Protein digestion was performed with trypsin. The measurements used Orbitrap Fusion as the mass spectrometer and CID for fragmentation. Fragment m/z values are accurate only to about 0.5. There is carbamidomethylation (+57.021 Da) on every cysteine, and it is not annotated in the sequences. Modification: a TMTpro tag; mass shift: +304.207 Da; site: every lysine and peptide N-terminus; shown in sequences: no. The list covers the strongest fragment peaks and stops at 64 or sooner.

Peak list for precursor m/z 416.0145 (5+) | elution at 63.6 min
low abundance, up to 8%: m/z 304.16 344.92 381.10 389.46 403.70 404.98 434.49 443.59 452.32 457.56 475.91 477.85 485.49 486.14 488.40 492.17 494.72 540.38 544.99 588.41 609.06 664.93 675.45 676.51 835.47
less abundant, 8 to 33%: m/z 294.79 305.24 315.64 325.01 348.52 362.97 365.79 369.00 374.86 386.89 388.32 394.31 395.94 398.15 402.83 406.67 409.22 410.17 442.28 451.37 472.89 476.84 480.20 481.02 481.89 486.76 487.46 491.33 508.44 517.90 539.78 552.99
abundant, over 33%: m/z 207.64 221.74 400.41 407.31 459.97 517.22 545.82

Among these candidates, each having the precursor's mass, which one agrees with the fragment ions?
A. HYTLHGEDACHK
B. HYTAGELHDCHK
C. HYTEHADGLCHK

Choose C, HYTEHADGLCHK. Number of matched b and y ions: 13 for A, 14 for B and 21 for C.

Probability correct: 0.95
Peaks accounted for:
221.74 b1++
369.00 y7+++
374.86 y3++
442.28 b1
451.37 y1
452.32 y1 isotope
459.97 y5++
486.76 b5++
491.33 y10+++
508.44 y6-H2O++
517.22 y6++
545.82 y11+++
552.99 y7++
588.41 y2
664.93 b9++
835.47 b4